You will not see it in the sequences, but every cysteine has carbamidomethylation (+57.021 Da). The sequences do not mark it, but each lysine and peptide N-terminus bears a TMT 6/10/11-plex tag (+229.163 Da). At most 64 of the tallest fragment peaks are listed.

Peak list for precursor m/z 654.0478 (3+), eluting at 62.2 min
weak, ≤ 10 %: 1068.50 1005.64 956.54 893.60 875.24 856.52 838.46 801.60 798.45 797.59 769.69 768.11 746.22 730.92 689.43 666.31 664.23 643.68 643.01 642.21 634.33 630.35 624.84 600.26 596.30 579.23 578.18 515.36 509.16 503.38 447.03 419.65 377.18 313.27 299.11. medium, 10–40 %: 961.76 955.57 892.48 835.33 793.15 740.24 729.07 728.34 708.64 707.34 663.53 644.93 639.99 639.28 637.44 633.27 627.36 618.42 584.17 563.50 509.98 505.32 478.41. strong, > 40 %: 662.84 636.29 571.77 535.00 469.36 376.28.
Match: LLQAGGSVLGQAMEK
Confidence in the match: secure
Modified residues: only the fixed ones
Chemical formula: C80[13C]8H152N20[15N]2O25S
Calculated monoisotopic mass: 1959.1229 Da
Error: -0.7 ppm
Bond coverage: 10 of 14
From protein: Lanosterol 14-alpha demethylase (CYP51A1, Q16850)
Location: 12-26
Species: Homo sapiens
Measured neutral mass: 1959.122 Da
Fragment assignments:
| m/z | ion |
|---|---|
| 662.84 | b12^2 |
| 535.00 | b9^2 |
| 636.29 | y3 |
| 376.28 | y1 |
| 469.36 | b8-18^2 |
| 505.32 | y2 |
| 793.15 | b14^2 |
| 728.34 | b13^2 |
| 478.41 | b8^2 |
| 892.48 | y6 |
| 955.57 | b8 |
| 707.34 | y4 |
| 618.42 | b11-18^2 or y3-18 |
| 563.50 | b10^2 |
| 627.36 | b11^2 |
| 835.33 | y5 |
| 624.84 | y10^2 |
| 377.18 | y1 isotope |
| 856.52 | b7 |
| 838.46 | b7-18 |
| 893.60 | y6 isotope |
| 956.54 | b8 isotope |
| 503.38 | y7^2 |
| 596.30 | y9^2 |
| 1005.64 | y7 |

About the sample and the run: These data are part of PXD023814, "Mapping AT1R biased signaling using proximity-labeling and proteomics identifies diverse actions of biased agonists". The material is from Homo sapiens. Conditions of this sample: material: cells (streptavidin-enriched proximity-labeled proteins); genotype: doxycycline-inducible AT1R-APEX overexpression; extract: biotin-streptavidin enrichment; method: TMT multiplexed labeling, Orbitrap. Proteins were subjected to digestion with trypsin. Fragment ions were generated by CID. Fragments were measured at unit resolution, so match them within 0.5 m/z.